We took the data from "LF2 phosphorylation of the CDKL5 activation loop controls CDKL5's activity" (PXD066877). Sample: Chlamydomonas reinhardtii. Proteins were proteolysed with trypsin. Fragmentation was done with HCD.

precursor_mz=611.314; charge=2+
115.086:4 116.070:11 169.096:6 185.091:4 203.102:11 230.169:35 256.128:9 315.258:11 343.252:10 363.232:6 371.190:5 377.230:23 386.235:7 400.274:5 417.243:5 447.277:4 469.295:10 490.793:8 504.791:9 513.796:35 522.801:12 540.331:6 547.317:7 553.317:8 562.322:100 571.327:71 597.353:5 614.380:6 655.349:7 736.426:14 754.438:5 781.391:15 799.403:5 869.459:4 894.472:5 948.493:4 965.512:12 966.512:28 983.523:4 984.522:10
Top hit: (tmt)-IGS(ph)AGRPASP
Confidence in the match: 0.99
Competing matches: none
PTMs: a TMT 6/10/11-plex tag on the N-terminus and phosphorylation on S3; Elemental formula: C46[13C]4H86N14[15N]O18P; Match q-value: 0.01; Protein match: Calcium-transporting ATPase (CHLRE_02g145100v5, A0A2K3E3U6); Species: Chlamydomonas reinhardtii; Termini: one end was not made by the enzyme; Order not shown by the fragments: A4-R6, P7-A8
Ions assigned: 116.070 [y(1)]; 169.096 [int(PA)]; 185.091 [y(2)-H2O]; 203.102 [y(2)]; 230.169 [intact tag]; 256.128 [y(3)-H2O]; 315.258 [a(1)]; 343.252 [b(1)]; 371.190 [y(4)]; 377.230 [b(6)-H3PO4++]; 400.274 [b(2)]; 469.295 [b(3)-H3PO4]; 504.791 [b(9)-H3PO4++]; 540.331 [b(4)-H3PO4]; 562.322 [p-H3PO4++]; 597.353 [b(5)-H3PO4]; 655.349 [y(7)]; 781.391 [y(9)-H3PO4]